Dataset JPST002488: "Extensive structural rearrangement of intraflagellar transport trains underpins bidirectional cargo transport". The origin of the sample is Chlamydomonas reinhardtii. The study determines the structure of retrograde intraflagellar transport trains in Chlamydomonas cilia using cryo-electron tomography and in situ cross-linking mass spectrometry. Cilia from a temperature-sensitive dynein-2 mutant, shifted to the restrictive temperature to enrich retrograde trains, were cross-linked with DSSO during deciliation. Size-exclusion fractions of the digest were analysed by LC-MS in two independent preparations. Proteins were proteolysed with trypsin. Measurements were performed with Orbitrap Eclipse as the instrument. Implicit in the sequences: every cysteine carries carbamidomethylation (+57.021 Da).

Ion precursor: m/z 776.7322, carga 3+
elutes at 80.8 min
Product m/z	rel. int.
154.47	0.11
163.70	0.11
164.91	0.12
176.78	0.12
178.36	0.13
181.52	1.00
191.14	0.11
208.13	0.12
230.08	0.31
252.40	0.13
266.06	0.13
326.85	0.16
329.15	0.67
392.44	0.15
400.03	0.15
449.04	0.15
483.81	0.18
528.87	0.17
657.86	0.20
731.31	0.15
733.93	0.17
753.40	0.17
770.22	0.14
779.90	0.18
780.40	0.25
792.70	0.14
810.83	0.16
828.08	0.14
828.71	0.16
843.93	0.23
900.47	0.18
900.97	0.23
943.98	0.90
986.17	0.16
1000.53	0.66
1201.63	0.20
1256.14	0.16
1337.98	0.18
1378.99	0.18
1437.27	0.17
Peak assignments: 1201.63: y10, 657.86: y11(2+), 779.90: y13(2+), 843.93: y14(2+), 900.47: y15(2+), 943.98: y16(2+), 1000.53: y17(2+), 230.08: b2, 329.15: b3, 780.40: y13(2+) 13C, 900.97: y15(2+) 13C
Peptide candidates:
  NDVLSIQEDIVNHVEYTLAR, probability 0.90
Mods: none
Calculated mass: 2327.1757 Da
Precursor mass error: -0.4 ppm
Explained intensity: 44%
Order not shown by the fragments: N1-D2, E8-D9, V11-R20